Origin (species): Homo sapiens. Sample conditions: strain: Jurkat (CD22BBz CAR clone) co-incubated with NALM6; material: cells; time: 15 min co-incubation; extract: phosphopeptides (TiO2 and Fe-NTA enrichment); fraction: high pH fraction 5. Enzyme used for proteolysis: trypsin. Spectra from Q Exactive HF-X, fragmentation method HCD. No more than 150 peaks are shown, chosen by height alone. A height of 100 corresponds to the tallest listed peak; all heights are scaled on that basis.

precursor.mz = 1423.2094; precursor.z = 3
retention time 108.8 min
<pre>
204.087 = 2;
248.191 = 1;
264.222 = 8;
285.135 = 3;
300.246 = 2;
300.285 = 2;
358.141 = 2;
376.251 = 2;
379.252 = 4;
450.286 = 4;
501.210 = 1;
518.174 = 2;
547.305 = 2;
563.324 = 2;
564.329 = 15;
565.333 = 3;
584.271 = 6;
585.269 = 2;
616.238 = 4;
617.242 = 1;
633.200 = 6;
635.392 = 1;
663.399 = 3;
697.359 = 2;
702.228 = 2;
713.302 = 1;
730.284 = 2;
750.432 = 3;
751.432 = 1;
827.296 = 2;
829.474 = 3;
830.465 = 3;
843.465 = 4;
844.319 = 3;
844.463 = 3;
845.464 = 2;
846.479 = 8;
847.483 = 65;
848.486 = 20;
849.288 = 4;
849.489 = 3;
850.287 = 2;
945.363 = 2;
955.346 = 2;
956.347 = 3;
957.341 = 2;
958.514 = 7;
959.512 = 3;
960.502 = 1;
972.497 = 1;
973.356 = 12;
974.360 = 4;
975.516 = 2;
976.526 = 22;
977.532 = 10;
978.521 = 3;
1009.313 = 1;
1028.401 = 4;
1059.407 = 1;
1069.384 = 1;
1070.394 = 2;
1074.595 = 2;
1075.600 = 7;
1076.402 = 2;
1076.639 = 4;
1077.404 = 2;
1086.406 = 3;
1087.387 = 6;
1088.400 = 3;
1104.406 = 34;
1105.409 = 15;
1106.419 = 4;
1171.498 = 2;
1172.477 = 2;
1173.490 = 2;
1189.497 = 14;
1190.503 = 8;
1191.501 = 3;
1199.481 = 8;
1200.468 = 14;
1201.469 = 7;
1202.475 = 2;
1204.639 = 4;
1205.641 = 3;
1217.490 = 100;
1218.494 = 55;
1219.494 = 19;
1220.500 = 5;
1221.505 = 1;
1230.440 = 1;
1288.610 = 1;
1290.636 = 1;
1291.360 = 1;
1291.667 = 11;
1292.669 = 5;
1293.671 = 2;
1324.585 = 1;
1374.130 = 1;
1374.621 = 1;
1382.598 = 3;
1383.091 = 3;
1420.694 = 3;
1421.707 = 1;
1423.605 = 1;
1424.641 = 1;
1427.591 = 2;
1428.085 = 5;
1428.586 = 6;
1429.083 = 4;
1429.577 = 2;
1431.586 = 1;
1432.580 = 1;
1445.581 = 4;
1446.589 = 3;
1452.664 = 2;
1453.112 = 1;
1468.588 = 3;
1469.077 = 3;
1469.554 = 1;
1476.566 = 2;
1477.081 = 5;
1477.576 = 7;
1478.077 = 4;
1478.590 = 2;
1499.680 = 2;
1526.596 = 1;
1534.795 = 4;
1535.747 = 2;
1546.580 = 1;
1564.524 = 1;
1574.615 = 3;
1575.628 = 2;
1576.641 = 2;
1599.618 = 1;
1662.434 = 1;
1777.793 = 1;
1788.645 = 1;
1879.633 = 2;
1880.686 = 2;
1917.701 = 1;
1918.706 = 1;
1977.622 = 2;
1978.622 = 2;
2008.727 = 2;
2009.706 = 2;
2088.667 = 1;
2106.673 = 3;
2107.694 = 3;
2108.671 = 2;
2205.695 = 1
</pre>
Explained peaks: 264.22 = y2 | 285.14 = b2 | 358.14 = internal PME | 379.25 = y3 | 450.29 = y4 | 501.21 = b4 | 518.17 = internal PMEC(cam) | 547.31 = y5-NH3 | 564.33 = y5 | 565.33 = y5 13C | 584.27 = internal PSVNAD | 585.27 = internal PSVNAD 13C | 616.24 = b5 | 617.24 = b5 13C | 633.20 = internal PMEC(cam)D | 663.40 = y6 | 730.28 = b6 | 750.43 = y7 | 751.43 = y7 13C | 827.30 = b7-NH3 | 829.47 = y8-H2O | 830.47 = y8-NH3 | 844.32 = b7 | 847.48 = y8 | 848.49 = y8 13C | 849.49 = y8 13C2 | 955.35 = b8-H2O | 956.35 = b8-NH3 | 958.51 = y9-H2O | 959.51 = y9-H2O 13C | 973.36 = b8 | 974.36 = b8 13C | 976.53 = y9 | 977.53 = y9 13C | 1075.60 = y10 | 1086.41 = b9-H2O | 1087.39 = b9-NH3 | 1104.41 = b9 | 1105.41 = b9 13C | 1106.42 = b9 13C2 | 1189.50 = a10 | 1190.50 = a10 13C | 1191.50 = a10 13C2 | 1199.48 = b10-H2O | 1200.47 = b10-NH3 | 1201.47 = b10-NH3 13C | 1202.48 = b10-NH3 13C2 | 1204.64 = y11 | 1205.64 = y11 13C | 1217.49 = b10 | 1218.49 = b10 13C | 1219.49 = b10 13C2 | 1220.50 = b10 13C3 | 1291.67 = y12 | 1292.67 = y12 13C | 1293.67 = y12 13C2 | 1445.58 = b12 | 1446.59 = b12 13C | 1477.08 = y25-H3PO4^2+ | 1477.58 = y25-H3PO4^2+ 13C | 1478.08 = y25-H3PO4^2+ 13C2 | 1478.59 = y25-H3PO4^2+ 13C3 | 1574.62 = b13 | 1575.63 = b13 13C | 1576.64 = b13 13C2
Sequence: HFSEDNNEMIPMEC(cam)DS(ph)FC(cam)S(ph)DQNESEVEPSVNADLK(+4)
Conf.: very high, 98%
Modified residues: carbamidomethylation on C14, phosphorylation on S16, carbamidomethylation on C18, phosphorylation on S19 and a SILAC label on K35; Calculated monoisotopic mass: 4266.6027 Da; Intensity explained: 77%; Bonds covered: 21 of 34; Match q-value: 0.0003; From protein: Protein SCAF11 (SCAF11, Q99590); Location: 708-742; Taxon: Homo sapiens; Residues the ladder does not order: H1-F2, S3-E4, P11-M12, C14-E23, L34-K35